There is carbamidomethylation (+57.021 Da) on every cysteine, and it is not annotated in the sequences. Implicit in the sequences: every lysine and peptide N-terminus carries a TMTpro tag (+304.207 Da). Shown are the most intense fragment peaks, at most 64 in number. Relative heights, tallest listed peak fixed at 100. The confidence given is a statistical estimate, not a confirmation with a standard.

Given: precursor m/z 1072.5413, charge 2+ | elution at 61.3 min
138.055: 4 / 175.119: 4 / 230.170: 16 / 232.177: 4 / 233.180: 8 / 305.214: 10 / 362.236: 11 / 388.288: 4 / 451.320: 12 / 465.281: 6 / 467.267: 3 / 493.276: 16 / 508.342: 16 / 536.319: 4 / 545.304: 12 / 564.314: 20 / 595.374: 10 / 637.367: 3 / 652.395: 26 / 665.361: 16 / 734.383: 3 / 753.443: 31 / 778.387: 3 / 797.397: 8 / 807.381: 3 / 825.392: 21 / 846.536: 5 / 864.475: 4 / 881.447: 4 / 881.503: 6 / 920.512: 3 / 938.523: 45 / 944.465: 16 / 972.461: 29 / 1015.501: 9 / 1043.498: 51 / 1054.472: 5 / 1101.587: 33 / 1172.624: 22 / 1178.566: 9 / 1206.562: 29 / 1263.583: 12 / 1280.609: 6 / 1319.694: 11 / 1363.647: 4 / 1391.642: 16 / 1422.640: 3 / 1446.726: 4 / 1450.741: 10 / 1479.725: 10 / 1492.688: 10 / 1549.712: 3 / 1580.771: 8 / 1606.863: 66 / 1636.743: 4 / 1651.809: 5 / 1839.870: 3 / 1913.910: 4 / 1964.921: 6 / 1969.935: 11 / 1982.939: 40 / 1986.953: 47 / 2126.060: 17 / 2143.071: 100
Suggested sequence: GMATCFAYGQTGSGK
Certainty: 0.99
Mods: only the fixed ones
Molecular formula: C80[13C]14H148N20[15N]4O28S2
Calculated monoisotopic mass: 2143.0687 Da
Neutral mass: 2143.068 Da
Residues whose order the peaks leave open: none
Fragment matches: 305.214 [intact tag] | 362.236 [b1] | 451.320 [y1] | 465.281 [a2] | 493.276 [b2] | 508.342 [y2] | 536.319 [a3] | 564.314 [b3] | 595.374 [y3] | 637.367 [a4] | 652.395 [y4] | 665.361 [b4] | 753.443 [y5] | 797.397 [a5] | 807.381 [b5-H2O] | 825.392 [b5] | 864.475 [y6-NH3] | 881.503 [y6] | 920.512 [y7-H2O] | 938.523 [y7] | 944.465 [a6] | 972.461 [b6] | 1015.501 [a7] | 1043.498 [b7] | 1101.587 [y8] | 1172.624 [y9] | 1178.566 [a8] | 1206.562 [b8] | 1263.583 [b9] | 1319.694 [y10] | 1363.647 [a10] | 1391.642 [b10] | 1479.725 [y11] | 1492.688 [b11] | 1549.712 [b12] | 1580.771 [y12] | 1636.743 [b13] | 1651.809 [y13]

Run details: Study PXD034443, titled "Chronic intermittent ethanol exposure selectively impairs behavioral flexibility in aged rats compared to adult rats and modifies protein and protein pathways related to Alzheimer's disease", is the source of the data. Sample from Rattus norvegicus. Sample details: material: hippocampus; time: young adult (8 weeks old at start); tmt mix: ethanol gavage and water gavage rats; fraction: 11. Protein cleavage by trypsin. The peptides were measured on Q Exactive HF.